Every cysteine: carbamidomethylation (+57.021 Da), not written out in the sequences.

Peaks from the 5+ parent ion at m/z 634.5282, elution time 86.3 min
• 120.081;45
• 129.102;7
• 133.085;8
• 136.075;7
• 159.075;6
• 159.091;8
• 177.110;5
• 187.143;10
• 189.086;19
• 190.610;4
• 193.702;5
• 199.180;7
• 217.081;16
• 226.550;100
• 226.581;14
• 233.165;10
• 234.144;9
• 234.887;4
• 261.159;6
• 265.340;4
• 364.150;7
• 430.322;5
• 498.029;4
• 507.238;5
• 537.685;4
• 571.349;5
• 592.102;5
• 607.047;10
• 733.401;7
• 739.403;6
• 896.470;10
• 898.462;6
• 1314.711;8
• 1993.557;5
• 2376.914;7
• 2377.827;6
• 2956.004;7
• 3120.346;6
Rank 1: SEFLAGDSFTLADLHHLPAIHYLLGTDSK
Confidence in the match: highly likely, 90%
Mods: none | Calculated monoisotopic mass: 3167.5928 Da | Matched intensity: 34% | Backbone bonds with an ion: 7 of 28 | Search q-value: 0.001 | Stretches of unproven order: S1-E2, L4-L17, P18-H21, G25-D27, S28-K29
Peak labels: immonium F at 120.081, y1-H2O at 129.102, immonium Y at 136.075, a2 at 189.086, b2 at 217.081, y2 at 234.144, b3 at 364.150, y5 at 507.238, y7 at 733.401, y8 at 896.470, y12 at 1314.711

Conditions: The material is from Arabidopsis thaliana. Peptides were generated by digestion with trypsin. The measurements used Orbitrap Exploris 480 as the mass spectrometer and HCD for fragmentation.